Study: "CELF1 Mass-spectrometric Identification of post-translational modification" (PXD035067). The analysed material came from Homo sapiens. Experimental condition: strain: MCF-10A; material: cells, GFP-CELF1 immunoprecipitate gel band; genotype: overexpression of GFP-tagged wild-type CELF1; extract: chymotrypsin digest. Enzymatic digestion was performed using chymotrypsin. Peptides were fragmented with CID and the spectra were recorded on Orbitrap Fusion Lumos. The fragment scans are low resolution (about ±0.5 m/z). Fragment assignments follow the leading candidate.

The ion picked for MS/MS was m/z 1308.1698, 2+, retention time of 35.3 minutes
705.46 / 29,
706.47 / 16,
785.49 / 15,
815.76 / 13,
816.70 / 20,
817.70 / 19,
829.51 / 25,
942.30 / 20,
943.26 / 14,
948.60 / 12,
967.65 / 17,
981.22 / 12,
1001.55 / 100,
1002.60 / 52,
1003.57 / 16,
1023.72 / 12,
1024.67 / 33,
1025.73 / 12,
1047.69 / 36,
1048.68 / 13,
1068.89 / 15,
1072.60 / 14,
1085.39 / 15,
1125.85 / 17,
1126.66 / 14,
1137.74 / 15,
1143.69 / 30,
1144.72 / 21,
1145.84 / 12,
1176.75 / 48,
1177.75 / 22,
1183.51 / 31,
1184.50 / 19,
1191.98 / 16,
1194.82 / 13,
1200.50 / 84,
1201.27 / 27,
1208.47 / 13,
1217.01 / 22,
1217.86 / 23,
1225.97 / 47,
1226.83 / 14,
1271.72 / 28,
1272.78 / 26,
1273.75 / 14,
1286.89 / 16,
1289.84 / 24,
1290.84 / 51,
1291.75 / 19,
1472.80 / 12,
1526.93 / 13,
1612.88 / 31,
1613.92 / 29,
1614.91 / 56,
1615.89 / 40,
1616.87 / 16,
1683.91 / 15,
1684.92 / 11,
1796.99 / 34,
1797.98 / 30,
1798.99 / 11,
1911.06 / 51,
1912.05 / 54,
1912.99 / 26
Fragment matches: {"1001.55": "b9", "1200.50": "y22^2+", "1614.91": "y15", "1912.05": "b18 13C", "1002.60": "b9 13C", "1911.06": "b18", "1225.97": "b23^2+", "1615.89": "y15 13C", "1796.99": "b17", "1612.88": "b15", "1797.98": "b17 13C", "1143.69": "b11", "705.46": "y6", "1613.92": "b15 13C", "1271.72": "b12", "1272.78": "b12 13C", "829.51": "b7", "1144.72": "b11 13C", "1003.57": "y9", "706.47": "y6 13C", "1683.91": "b16", "1085.39": "y20^2+", "1072.60": "b10", "1472.80": "y13", "1684.92": "b16 13C"}
ID: TDTERLIGDAAKNQVALNPQNTVF
Reliability: 0.99
Other contenders: nothing close
Elemental formula: C112H183N33O39
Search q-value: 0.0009
Protein: Heat shock 70 kDa protein 1A (HSPA1A, P0DMV8)
Residues the ladder does not order: T1-D2, T3-E4, R5-I7, G8-D9, N13-V15, P19-V23